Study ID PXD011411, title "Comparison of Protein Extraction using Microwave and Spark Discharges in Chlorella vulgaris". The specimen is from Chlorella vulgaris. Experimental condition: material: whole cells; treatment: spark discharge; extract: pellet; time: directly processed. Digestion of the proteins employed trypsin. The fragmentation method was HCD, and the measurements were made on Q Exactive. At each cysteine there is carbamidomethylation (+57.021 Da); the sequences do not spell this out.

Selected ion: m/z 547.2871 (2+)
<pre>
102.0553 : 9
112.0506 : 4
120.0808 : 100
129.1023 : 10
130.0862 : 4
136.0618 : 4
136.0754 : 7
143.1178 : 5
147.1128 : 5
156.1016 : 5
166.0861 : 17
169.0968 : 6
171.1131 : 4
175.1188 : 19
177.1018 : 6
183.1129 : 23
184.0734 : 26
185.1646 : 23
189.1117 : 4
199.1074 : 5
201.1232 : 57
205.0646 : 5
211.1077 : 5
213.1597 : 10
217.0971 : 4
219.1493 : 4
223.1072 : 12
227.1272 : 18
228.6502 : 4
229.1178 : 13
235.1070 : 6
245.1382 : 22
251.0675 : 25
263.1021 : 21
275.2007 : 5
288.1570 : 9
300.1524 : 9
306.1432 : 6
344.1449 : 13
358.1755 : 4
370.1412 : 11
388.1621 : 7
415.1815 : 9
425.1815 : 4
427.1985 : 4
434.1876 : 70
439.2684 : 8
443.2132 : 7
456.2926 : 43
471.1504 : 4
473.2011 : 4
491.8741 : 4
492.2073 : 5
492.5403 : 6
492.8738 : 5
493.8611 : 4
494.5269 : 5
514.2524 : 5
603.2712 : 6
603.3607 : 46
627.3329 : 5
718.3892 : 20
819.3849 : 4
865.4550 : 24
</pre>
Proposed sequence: EVFDFPALR (very strong)
Elemental formula: C52H76N12O14
Matched intensity: 46%
Backbone bonds with an ion: 5 of 8
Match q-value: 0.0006
From protein: phosphoglucomutase (alpha-D-glucose-1,6-bisphosphate-dependent) (D9Q98_001983, A0A9D4TVC9)
Protein positions: 255-263
Neutral mass: 1092.560 Da
Order not fixed by the main ion series: E1-V2, P6-L8
Fragment ions:
175.1188  y1
456.2926  y4
228.6502  y4++
603.3607  y5
718.3892  y6
865.4550  y7
229.1178  b2
439.2684  y4-NH3
211.1077  b2-H2O
358.1755  b3-H2O
473.2011  b4-H2O
102.0553  a1
201.1232  a2
169.0968  PA internal
235.1070  FD-CO internal
263.1021  FD internal
120.0808  imm(F)